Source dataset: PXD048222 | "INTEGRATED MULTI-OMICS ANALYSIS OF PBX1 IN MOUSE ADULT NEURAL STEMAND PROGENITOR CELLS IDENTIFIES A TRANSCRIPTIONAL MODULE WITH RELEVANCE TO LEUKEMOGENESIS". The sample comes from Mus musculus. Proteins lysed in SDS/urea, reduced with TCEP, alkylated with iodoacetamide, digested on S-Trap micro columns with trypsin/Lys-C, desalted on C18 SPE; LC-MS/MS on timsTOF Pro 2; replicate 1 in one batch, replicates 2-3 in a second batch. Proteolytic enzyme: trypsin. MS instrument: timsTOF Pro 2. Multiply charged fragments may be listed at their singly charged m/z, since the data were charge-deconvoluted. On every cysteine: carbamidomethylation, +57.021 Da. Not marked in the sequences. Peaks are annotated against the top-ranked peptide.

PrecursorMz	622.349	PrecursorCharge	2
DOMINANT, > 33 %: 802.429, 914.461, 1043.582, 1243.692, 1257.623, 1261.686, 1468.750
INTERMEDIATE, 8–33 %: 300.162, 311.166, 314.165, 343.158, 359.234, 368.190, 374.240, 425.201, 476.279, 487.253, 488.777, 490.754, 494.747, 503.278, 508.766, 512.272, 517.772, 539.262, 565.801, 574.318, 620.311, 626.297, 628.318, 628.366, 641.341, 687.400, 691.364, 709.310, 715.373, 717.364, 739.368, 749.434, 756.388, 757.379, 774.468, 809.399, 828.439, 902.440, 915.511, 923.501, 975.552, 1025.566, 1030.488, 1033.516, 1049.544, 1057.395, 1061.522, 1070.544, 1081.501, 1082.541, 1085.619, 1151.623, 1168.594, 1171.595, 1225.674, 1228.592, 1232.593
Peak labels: 374.24 y3 +LNK | 503.28 y4 +E | 687.40 y6 +AL | 802.43 y7 +D | 915.51 y8 +L | 1043.58 y9 +Q | 565.80 y10++ +S | 628.32 b6 | 1025.57 y9-H2O | 311.17 b3-H2O | 1243.69 precursor
Interpretation: ISQLDALELNK
Assignment confidence: very strong
Elemental formula: C54H94N14O19
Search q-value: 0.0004
Taxon: Mus musculus
Residues the ladder does not order: L9-K11